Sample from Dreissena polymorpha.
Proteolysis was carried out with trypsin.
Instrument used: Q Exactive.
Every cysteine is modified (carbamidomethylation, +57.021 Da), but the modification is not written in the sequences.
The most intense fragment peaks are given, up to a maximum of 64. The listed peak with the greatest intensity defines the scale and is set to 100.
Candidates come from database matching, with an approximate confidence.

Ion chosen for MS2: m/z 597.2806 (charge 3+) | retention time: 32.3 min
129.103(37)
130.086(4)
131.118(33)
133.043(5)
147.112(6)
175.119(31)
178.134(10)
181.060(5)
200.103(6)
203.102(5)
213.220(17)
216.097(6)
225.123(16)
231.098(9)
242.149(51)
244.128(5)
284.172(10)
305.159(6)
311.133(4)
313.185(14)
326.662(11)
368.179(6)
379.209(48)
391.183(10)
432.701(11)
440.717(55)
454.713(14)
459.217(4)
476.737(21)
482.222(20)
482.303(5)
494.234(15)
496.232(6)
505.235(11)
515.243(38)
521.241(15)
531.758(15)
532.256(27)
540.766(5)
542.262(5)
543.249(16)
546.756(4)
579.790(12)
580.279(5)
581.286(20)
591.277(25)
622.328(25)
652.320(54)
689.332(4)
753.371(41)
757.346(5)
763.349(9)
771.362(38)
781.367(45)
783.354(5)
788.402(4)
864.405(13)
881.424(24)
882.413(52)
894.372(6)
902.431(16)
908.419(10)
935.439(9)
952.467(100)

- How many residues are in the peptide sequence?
  The peptide has 15 residues.

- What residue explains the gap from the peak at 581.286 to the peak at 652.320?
  The two peaks differ by 71.034; this matches alanine (A), residue mass 71.037.

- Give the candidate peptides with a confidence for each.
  {"LDEREAGHTEAVCFR": "confident, 99%"}

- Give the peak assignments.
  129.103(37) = unassigned
130.086(4) = unassigned
131.118(33) = unassigned
133.043(5) = C(cam) immonium
147.112(6) = unassigned
175.119(31) = y(1)
178.134(10) = unassigned
181.060(5) = unassigned
200.103(6) = unassigned
203.102(5) = unassigned
213.220(17) = unassigned
216.097(6) = unassigned
225.123(16) = unassigned
231.098(9) = unassigned
242.149(51) = unassigned
244.128(5) = unassigned
284.172(10) = unassigned
305.159(6) = y(2)-NH3
311.133(4) = unassigned
313.185(14) = unassigned
326.662(11) = y(5)(2+)
368.179(6) = unassigned
379.209(48) = unassigned
391.183(10) = y(6)(2+)
432.701(11) = y(7)-H2O(2+)
440.717(55) = unassigned
454.713(14) = b(8)(2+)
459.217(4) = unassigned
476.737(21) = unassigned
482.222(20) = y(3)
482.303(5) = unassigned
494.234(15) = unassigned
496.232(6) = b(9)-H2O(2+)
505.235(11) = b(9)(2+)
515.243(38) = unassigned
521.241(15) = y(13)(3+)
531.758(15) = unassigned
532.256(27) = unassigned
540.766(5) = unassigned
542.262(5) = unassigned
543.249(16) = unassigned
546.756(4) = unassigned
579.790(12) = unassigned
580.279(5) = unassigned
581.286(20) = y(4)
591.277(25) = parent-H2O(3+)
622.328(25) = unassigned
652.320(54) = y(5)
689.332(4) = unassigned
753.371(41) = unassigned
757.346(5) = unassigned
763.349(9) = y(6)-H2O
771.362(38) = b(7)
781.367(45) = y(6)
783.354(5) = unassigned
788.402(4) = unassigned
864.405(13) = y(7)-H2O
881.424(24) = unassigned
882.413(52) = y(7)
894.372(6) = unassigned
902.431(16) = unassigned
908.419(10) = b(8)
935.439(9) = unassigned
952.467(100) = unassigned